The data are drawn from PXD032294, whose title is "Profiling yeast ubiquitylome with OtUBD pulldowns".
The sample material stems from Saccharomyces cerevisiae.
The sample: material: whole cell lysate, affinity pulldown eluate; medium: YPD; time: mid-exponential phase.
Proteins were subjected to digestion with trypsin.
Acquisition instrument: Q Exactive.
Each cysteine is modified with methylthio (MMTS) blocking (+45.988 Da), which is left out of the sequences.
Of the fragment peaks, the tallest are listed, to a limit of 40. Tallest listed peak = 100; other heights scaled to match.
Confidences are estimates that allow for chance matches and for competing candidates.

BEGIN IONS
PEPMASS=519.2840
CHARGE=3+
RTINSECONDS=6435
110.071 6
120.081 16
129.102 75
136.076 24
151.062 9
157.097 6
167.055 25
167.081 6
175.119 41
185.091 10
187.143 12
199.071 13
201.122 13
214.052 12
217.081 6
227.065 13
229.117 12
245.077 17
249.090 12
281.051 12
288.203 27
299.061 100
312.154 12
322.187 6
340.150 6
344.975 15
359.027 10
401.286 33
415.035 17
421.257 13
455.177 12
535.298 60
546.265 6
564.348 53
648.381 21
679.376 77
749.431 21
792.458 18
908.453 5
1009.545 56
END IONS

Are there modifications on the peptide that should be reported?
Yes, as follows: oxidation on M2.

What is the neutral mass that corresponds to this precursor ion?
Result 1554.830 Da; calc: (m/z − 1.00728) × 3.

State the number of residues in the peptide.
13 residues.

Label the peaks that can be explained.
175.119 y1 +R
322.187 y2 +F
421.257 y3 +V
535.298 y4 +N
648.381 y5 +I
749.431 y6 +T
1009.545 y8 +PY
249.090 b2 +TM(+15.99)
908.453 b8
185.091 b2-CH4SO
120.081 F immonium
136.076 Y immonium

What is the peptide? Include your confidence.
#1 TM(+15.99)GIKPYTINVFR (99%)

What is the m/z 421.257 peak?
The peak at m/z 421.257 belongs to y3, i.e. the last 3 residues (VFR), charge 1+.

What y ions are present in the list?
y1, y2, y3, y4, y5, y6 and y8.

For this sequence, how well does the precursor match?
Error +4.7 ppm vs. calculated m/z 519.2816.